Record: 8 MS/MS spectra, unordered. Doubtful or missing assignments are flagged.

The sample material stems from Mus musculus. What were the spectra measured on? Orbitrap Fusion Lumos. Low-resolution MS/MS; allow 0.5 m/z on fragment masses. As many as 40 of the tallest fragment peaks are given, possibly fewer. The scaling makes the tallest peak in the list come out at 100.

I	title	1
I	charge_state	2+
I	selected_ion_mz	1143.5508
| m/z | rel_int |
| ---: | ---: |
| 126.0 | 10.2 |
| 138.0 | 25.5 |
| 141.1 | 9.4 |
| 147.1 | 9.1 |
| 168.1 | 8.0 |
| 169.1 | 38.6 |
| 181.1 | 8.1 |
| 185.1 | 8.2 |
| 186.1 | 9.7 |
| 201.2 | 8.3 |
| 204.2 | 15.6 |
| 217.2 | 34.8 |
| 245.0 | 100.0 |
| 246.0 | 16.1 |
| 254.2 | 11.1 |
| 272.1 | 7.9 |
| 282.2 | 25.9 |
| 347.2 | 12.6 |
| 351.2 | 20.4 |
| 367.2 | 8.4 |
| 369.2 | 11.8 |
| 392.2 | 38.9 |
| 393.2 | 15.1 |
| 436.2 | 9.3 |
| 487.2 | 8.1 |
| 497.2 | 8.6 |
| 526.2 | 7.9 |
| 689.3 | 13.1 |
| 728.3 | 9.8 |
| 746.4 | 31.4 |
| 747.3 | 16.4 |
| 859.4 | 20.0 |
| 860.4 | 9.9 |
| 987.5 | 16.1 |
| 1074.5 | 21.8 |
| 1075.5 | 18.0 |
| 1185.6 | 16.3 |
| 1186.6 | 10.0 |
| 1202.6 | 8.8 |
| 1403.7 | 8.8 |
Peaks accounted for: no ion series assigned
Candidate: no peptide assigned
Neutral mass: 2285.087 Da

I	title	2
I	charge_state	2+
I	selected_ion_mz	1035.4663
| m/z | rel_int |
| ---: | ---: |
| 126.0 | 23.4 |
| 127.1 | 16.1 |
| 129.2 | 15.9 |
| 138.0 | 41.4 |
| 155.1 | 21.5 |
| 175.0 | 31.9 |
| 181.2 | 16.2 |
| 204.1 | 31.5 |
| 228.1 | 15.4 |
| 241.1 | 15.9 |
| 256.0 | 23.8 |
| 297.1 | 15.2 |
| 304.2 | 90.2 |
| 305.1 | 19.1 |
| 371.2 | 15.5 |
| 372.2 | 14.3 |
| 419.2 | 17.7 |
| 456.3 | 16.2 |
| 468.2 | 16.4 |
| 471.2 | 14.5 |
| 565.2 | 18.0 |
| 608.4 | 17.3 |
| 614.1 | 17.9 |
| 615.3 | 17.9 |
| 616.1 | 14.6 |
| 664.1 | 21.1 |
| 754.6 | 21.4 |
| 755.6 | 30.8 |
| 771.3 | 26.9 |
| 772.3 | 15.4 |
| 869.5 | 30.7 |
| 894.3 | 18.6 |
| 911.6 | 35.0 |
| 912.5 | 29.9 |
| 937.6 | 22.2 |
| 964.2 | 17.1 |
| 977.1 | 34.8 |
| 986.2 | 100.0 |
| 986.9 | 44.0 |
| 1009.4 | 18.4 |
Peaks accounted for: no ion series assigned
Candidate: none found
Neutral mass: 2068.918 Da

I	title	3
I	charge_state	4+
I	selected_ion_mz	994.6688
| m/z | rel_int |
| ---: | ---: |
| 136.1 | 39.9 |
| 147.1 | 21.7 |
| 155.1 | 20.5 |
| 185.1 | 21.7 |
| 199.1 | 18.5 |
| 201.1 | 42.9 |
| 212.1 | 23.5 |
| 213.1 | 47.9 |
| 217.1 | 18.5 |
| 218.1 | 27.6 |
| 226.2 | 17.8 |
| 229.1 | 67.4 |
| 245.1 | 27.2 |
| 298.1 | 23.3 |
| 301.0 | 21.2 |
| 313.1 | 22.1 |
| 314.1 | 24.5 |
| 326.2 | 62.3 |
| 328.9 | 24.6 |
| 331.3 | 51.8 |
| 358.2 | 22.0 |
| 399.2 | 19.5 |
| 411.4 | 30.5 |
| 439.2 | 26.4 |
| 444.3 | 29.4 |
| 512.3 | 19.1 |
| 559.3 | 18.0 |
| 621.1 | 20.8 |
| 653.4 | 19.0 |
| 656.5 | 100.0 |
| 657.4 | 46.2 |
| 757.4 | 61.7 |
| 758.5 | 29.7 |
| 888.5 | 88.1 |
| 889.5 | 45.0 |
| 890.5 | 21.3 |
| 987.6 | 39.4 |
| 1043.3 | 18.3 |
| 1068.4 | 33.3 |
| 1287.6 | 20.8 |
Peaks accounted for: no ion series assigned
Candidate: no confident match
Neutral mass: 3974.646 Da

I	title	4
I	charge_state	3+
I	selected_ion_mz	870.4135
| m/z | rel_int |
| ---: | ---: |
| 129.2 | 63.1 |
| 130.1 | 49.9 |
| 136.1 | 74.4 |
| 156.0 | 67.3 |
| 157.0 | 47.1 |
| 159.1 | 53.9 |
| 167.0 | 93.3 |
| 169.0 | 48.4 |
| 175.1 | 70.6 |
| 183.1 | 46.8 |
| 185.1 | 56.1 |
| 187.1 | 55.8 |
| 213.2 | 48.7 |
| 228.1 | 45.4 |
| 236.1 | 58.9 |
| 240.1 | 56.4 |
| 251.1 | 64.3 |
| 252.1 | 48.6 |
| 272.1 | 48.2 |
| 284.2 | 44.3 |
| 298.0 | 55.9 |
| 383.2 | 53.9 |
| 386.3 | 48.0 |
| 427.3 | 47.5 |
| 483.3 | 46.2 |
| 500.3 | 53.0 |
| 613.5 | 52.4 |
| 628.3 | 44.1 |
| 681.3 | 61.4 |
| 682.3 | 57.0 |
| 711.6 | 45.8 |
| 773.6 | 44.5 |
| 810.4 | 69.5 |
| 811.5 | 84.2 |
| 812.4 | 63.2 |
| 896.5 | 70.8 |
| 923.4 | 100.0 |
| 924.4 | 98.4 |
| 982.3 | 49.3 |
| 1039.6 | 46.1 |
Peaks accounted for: no ion series assigned
Candidate: not identified
Neutral mass: 2608.219 Da

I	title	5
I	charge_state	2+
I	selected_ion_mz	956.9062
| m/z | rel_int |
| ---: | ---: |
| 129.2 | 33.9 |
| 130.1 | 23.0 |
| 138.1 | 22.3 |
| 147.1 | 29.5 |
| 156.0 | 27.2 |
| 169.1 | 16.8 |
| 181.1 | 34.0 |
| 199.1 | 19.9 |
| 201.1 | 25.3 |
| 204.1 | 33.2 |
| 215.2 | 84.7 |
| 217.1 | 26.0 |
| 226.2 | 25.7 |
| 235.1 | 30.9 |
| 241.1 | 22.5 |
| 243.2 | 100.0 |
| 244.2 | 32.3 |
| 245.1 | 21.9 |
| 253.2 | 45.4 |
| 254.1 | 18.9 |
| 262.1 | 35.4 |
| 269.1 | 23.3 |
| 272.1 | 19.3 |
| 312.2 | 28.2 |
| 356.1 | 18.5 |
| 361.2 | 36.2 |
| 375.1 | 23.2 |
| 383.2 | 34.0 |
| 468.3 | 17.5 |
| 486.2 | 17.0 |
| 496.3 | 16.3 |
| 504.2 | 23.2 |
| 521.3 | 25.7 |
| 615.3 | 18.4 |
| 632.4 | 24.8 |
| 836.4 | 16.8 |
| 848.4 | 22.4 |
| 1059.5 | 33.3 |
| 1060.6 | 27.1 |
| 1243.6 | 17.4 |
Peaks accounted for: 147.1 is y1, 262.1 is y2, 375.1 is y3, 504.2 is y4, 632.4 is y5, 848.4 is y7, 1059.5 is y9, 243.2 is b2, 356.1 is b3, 129.2 is y1-18, 486.2 is y4-18, 615.3 is y5-17, 521.3 is y9-18^2+, 1243.6 is y11-98, 226.2 is b2-17, 215.2 is a2, 1060.6 is y9 isotope
Candidate: LELSEDS[Phospho]PNSEQELDK
Match confidence: high
Competing matches: LELS[Phospho]EDSPNSEQELDK (very low)
Molecular formula: C75H122N19O37P
Backbone bonds with an ion: 9 of 15
Neutral mass: 1911.798 Da
Residues whose order the peaks leave open: L1-E2, S4-S7, P8-N9, S10-E11

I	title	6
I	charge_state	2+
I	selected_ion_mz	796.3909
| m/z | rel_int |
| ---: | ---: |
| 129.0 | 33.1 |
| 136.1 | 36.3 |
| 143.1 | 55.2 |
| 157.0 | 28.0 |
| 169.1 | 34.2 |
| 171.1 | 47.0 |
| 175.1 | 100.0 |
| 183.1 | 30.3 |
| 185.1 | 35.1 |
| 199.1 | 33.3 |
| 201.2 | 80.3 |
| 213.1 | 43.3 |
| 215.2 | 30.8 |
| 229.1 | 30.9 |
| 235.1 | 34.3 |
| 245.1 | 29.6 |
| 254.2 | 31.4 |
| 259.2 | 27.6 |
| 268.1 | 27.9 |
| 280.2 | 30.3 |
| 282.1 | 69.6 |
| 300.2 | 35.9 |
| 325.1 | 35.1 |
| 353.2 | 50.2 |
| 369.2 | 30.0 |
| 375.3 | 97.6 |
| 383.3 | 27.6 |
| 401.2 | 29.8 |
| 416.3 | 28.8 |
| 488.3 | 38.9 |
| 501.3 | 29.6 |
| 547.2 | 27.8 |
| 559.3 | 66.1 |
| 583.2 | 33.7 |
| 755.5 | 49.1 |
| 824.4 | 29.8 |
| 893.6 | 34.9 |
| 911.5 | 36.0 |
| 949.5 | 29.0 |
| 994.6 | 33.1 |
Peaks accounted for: 175.1 is y1, 375.3 is y3, 488.3 is y4, 559.3 is y5, 755.5 is y7, 169.1 is b2, 282.1 is b3, 353.2 is b4, 583.2 is b6, 157.0 is y1-18, 369.2 is y7-18^2+, 824.4 is y8-98, 911.5 is y9-98, 254.2 is a3, 547.2 is y10-18^2+ or y10-17^2+
Candidate: [Gln->pyro-Glu]-QGLAETSS[Phospho]PVAISLR
Match confidence: high
Competing matches: [Gln->pyro-Glu]-QGLAETS[Phospho]SPVAISLR (very low)
Molecular formula: C65H111N18O26P
Backbone bonds with an ion: 9 of 14
Neutral mass: 1590.767 Da
Residues whose order the peaks leave open: Q1-G2, E5-T6, S7-S8, P9-V10, S13-L14

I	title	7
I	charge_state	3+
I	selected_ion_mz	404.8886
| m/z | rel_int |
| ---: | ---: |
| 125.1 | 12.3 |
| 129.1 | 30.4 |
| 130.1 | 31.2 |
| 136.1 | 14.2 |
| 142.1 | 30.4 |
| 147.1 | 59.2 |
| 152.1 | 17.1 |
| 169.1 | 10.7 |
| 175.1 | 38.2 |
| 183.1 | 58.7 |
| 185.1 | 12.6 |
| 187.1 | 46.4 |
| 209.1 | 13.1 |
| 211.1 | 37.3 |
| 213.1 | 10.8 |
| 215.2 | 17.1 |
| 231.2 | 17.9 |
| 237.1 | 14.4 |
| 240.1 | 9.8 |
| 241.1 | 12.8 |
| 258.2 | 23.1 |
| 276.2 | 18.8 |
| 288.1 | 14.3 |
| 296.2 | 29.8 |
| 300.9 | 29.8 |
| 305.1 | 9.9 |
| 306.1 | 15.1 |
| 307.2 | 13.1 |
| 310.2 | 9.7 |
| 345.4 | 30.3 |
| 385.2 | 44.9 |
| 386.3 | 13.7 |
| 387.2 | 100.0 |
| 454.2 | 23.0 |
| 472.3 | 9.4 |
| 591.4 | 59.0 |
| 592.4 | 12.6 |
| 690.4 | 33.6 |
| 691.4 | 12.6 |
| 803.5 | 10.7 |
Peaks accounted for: 175.1 is y1, 288.1 is y2, 385.2 is y3, 345.4 is y5^2+, 215.2 is b2, 296.2 is y5-98^2+, 803.5 is y7-98, 187.1 is a2, 454.2 is y4-98 or b8-18^2+, 386.3 is y3 isotope
Candidate: LTPIVHS[Phospho]PLR
Match confidence: moderate
Competing matches: LT[Phospho]PIVHSPLR (very low)
Neutral mass: 1211.644 Da

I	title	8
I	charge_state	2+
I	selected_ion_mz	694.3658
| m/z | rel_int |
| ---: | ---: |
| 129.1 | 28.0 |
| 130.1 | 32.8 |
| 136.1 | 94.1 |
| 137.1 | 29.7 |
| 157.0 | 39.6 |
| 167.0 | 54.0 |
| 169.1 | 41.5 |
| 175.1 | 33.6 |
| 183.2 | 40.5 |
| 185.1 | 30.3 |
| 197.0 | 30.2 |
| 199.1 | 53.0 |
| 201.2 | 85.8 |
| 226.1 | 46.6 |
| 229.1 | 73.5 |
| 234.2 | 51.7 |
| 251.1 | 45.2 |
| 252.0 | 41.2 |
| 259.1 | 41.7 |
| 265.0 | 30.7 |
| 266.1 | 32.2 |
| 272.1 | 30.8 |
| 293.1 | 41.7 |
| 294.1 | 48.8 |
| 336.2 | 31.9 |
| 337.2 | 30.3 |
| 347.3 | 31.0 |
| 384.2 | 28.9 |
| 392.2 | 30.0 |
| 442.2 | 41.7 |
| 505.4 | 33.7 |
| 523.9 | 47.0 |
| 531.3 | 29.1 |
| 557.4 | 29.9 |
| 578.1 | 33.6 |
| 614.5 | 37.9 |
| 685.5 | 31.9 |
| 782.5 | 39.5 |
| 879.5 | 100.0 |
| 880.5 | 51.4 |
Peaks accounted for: 234.2 is y2, 347.3 is y3, 557.4 is y5, 614.5 is y6, 782.5 is y8, 523.9 is y10^2+, 229.1 is b2, 129.1 is y1-18, 531.3 is y11-98^2+, 201.2 is a2
Candidate: DLLPS[Phospho]PAGPILSK
Match confidence: very high
Competing matches: none found
Molecular formula: C60H103N14O21P
Backbone bonds with an ion: 7 of 12
Neutral mass: 1386.717 Da
Residues whose order the peaks leave open: D1-L2, P4-S5, P6-A7, P9-I10, S12-K13